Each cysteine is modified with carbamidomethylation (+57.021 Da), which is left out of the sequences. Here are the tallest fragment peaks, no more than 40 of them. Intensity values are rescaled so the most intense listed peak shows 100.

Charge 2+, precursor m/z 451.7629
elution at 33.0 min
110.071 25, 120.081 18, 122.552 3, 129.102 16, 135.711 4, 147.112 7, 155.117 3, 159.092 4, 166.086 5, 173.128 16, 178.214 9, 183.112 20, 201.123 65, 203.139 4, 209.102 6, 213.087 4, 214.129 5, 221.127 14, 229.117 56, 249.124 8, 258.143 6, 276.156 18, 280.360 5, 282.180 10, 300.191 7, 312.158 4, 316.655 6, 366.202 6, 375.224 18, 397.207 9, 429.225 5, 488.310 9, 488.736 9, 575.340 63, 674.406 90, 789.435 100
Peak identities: 147.112 y1 | 375.224 y3 | 488.310 y4 | 575.340 y5 | 674.406 y6 | 229.117 b2 | 129.102 y1-18 | 397.207 b4-18 | 201.123 a2 | 300.191 a3
Match: DIVSILDK [0.65] or IDVVTVEK [0.20]
The evidence is split between these peptides.
Precursor neutral mass: 901.511 Da

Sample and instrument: Sample details: run type: standard; material: synthetic tryptic peptide pool. Acquired on Orbitrap Fusion ETD with HCD. The peptides are synthetic standards.